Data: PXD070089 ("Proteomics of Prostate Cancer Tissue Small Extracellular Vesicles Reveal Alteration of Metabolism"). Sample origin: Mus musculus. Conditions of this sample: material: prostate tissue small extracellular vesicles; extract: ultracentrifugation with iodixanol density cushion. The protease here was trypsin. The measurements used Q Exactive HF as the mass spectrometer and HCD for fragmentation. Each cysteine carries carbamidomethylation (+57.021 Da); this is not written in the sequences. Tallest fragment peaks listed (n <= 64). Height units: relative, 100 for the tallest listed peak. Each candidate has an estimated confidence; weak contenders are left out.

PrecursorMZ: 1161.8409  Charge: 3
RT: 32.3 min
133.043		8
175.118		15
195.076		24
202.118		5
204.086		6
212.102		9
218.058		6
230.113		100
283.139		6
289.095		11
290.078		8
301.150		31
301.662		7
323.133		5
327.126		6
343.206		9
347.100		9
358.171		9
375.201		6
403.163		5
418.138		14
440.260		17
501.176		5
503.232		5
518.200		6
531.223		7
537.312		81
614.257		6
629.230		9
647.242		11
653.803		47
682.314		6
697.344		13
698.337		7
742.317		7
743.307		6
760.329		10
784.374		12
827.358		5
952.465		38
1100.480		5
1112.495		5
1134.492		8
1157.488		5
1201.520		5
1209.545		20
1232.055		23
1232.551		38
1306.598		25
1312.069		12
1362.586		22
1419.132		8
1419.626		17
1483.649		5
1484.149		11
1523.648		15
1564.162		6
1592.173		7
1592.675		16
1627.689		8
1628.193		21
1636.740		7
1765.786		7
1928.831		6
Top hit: TQAGCEITCPVNSHYELCGPPCPASCPPPAR
Certainty: 99%
Mods: only the fixed ones | Mass error: +2.1 ppm | Share of listed intensity explained: 87% | Bonds covered: 23 of 30 | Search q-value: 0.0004 | Species: Mus musculus | Neutral mass: 3482.501 Da | Order not shown by the fragments: T1-Q2, P10-H14, P23-A24, P29-A30
Identified fragments:
133.043	immonium C(cam)
175.118	y1+
202.118	a2+
212.102	b2-H2O+
218.058	internal GC
230.113	b2+
283.139	b3-H2O+
289.095	internal AGC
290.078	internal CE
301.150	b3+
343.206	y3+
347.100	internal GCE
358.171	b4+
403.163	internal CEI
418.138	internal AGCE
440.260	y4+
501.176	b5-NH3+
518.200	b5+
537.312	y5+
629.230	b6-H2O+
647.242	b6+
653.803	y12++
682.314	y13++
697.344	y6+
742.317	b7-H2O+
743.307	b7-NH3+
760.329	b7+
784.374	y7+
952.465	y9+
1112.495	y10+
1209.545	y11+
1232.055	y22++
1232.551	y22++ iso1
1306.598	y12+
1312.069	y23++
1362.586	y24++
1419.132	y25++
1419.626	y25++ iso1
1483.649	y26++
1484.149	y26++ iso1
1523.648	y14+
1592.173	y28++
1592.675	y28++ iso1
1627.689	y29++
1628.193	y29++ iso1
1636.740	y15+
1765.786	y16+
1928.831	y17+